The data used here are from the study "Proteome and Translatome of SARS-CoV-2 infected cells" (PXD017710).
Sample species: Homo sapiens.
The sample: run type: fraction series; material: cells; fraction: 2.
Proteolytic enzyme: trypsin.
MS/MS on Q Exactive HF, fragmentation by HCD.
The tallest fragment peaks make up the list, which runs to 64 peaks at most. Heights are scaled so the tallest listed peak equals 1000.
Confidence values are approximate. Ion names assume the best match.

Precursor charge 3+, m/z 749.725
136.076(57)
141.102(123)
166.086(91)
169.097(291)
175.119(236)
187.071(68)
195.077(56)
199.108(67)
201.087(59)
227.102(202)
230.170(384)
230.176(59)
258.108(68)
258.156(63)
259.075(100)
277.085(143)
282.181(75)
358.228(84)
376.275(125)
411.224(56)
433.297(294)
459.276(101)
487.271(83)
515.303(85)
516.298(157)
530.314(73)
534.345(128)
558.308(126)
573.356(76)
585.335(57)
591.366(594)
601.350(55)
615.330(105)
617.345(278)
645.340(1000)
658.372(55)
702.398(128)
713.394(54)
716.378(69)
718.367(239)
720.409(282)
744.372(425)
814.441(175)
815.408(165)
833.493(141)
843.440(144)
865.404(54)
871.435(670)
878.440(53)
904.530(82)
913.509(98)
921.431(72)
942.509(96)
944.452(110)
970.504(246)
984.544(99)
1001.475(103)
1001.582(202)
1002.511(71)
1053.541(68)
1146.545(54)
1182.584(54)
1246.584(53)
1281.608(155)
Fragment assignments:
m/z 645.340: b5
m/z 871.435: b7
m/z 591.366: y4
m/z 230.170: whole tag
m/z 433.297: y2
m/z 169.097: internal PA
m/z 720.409: y5
m/z 617.345: a5
m/z 970.504: b8
m/z 227.102: internal EP
m/z 1001.582: y8
m/z 516.298: b4
m/z 843.440: a7
m/z 277.085: internal M[+15.9949]E
m/z 833.493: y6
m/z 534.345: y3
m/z 702.398: y5-H2O
m/z 376.275: y1
m/z 141.102: internal PA-CO
m/z 459.276: b3
m/z 259.075: internal M[+15.9949]E-H2O
m/z 942.509: a8
m/z 358.228: b2
m/z 904.530: y7
m/z 573.356: y4-H2O
m/z 282.181: internal PAL
m/z 187.071: internal GE
m/z 1053.541: b9-CH4SO
m/z 199.108: internal EP-CO
m/z 411.224: internal EPAL
m/z 1182.584: b10-CH4SO
m/z 1246.584: b10
ID: [+229.1629]-GATGEPEVM[+15.9949]EPALEGTGK[+229.1629] [99%]
Modified residues: a TMT 6/10/11-plex tag on the N-terminus, oxidation on M9 and a TMT 6/10/11-plex tag on K18
Explained intensity: 66%
Bonds covered: 14 of 17
From protein: Nucleolar protein 6 (NOL6, Q9H6R4)
Neutral mass: 2246.153 Da
Looks chimeric with: [+229.1629]-NVSAGTQDVPSPPSDYVER/3 at m/z 749.71, with y1 175.119, b3 530.314, b4 601.350, b5 658.372, y7 865.404, b8 1002.511, y10 1146.545